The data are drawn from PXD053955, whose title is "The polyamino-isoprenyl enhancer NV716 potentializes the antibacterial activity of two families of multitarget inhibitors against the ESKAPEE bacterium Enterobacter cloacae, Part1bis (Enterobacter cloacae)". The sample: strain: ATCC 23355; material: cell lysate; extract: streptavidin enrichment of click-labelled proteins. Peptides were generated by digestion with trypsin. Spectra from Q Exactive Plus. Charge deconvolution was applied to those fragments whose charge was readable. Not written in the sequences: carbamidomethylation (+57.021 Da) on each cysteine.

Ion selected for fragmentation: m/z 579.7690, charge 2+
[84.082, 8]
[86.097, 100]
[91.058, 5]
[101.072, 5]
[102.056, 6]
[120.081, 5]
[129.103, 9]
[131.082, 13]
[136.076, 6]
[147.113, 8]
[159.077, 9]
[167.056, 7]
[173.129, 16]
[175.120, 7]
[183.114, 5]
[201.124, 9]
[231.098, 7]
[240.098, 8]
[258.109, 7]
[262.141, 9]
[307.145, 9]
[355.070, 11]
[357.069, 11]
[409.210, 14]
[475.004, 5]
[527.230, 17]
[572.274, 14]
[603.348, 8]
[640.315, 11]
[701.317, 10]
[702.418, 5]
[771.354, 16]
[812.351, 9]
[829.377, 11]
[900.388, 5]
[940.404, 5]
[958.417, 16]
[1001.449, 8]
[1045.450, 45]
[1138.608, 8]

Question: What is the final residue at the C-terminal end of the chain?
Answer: Lysine, written K.

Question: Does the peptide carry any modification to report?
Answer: No.

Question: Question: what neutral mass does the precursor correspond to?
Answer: Taking the proton mass 1.00728 off the m/z and then multiplying by 2 gives 1157.523 Da.

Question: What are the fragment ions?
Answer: 86.097 (L/I immonium); 1045.450 (y8); 958.417 (y7); 173.129 (a2); 409.210 (y3); 572.274 (y4); 829.377 (y6); 701.317 (y5); 129.103 (y1-H2O); 201.124 (b2); 262.141 (y2); 812.351 (y6-NH3); 147.113 (y1); 240.098 (internal-EQ-H2O); 84.082 (K-NH3 immonium); 258.109 (internal-EQ); 136.076 (Y immonium); 102.056 (E immonium); 120.081 (F immonium); 101.072 (Q immonium); 940.404 (y7-H2O); 183.114 (b2-H2O)

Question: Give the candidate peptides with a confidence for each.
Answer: {"ISEQEYFDK": 0.99}

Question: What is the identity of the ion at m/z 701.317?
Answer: That's y5 at m/z 701.317, in other words the last 5 residues (EYFDK), charge 1+.